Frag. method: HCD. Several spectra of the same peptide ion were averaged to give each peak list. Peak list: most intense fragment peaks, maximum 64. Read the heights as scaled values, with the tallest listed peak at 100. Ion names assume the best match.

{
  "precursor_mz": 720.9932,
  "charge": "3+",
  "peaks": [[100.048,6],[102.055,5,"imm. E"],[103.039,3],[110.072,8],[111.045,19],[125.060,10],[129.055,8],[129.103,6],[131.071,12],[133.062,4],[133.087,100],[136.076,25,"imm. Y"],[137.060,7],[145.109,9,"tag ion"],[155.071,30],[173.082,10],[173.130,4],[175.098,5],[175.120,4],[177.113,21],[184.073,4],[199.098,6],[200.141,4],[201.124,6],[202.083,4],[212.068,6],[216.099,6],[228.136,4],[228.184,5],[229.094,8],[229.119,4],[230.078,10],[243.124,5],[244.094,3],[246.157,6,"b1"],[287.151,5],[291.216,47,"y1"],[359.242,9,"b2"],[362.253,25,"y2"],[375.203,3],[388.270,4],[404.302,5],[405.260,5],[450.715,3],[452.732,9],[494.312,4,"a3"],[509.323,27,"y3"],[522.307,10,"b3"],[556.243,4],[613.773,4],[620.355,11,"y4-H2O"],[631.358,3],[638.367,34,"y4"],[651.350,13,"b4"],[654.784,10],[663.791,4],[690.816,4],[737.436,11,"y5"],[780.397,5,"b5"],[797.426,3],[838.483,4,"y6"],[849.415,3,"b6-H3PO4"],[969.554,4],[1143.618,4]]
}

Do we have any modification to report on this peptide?
Yes. Modification list: an iTRAQ 4-plex tag on the N-terminus, phosphorylation on S6, oxidation on M7 and an iTRAQ 4-plex tag on K15.

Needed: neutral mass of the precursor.
(m/z − 1.00728) × 3 = 2159.958 Da.

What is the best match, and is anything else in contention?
{"(+144.10)-TIYEES(+79.97)M(+15.99)DNTVEFAK(+144.10)": 0.98}